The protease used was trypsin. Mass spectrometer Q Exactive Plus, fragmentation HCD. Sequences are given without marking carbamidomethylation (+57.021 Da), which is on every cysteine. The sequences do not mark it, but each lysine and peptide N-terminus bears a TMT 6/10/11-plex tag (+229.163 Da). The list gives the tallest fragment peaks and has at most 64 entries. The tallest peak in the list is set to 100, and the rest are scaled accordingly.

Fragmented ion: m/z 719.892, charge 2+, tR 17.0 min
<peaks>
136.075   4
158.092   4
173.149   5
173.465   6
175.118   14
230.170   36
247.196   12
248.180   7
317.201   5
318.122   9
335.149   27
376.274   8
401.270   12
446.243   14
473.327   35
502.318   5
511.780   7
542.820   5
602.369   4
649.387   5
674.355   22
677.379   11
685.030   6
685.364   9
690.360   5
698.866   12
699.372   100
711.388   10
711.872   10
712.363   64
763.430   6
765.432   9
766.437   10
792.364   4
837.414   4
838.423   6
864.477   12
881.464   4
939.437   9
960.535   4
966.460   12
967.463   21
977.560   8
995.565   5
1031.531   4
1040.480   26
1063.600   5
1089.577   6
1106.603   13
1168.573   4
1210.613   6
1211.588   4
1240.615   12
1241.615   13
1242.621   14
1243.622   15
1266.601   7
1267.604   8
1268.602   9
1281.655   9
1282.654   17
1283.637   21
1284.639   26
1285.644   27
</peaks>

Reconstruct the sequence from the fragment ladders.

The neutral mass of the precursor (m/z 719.892, 2+) is 1437.769 Da.

The y ladder begins at 19.018 (water plus a proton) and is read from the C-terminus:
y1 376.274: +357.256 = K(+229.16)
y2 473.327: +97.053 = P
y3 602.369: +129.042 = E
y4 765.432: +163.063 = Y
Mass difference, last y ion to MH+: 673.34 = a stretch that the mass alone does not identify

Start at 1.007 (a proton) and follow the b series from the N-terminus:
b1 317.201: +316.194 = S with the terminal +229.16
b2 446.243: +129.042 = E
b4 674.355: +228.112 = a gap consistent with D + L/I, or E + V, or M + P
b5 837.414: +163.059 = Y
b6 966.460: +129.046 = E
From the last b ion up to MH+ less water: 454.31 = a gap consistent with K(+229.16) + P

That gives SE[228.112 Da]YEPK; these steps do not settle the rest.

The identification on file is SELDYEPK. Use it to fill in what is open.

Gap 228.112 -> LD (228.111)
Its calculated mass is 1437.776 Da, and the precursor gives 1437.769.

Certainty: very strong
Peak labels: [(136.08, "immonium Y"), (230.17, "tag ion"), (317.20, "b1"), (376.27, "y1"), (446.24, "b2"), (473.33, "y2"), (602.37, "y3"), (674.36, "b4"), (765.43, "y4"), (837.41, "b5"), (966.46, "b6")]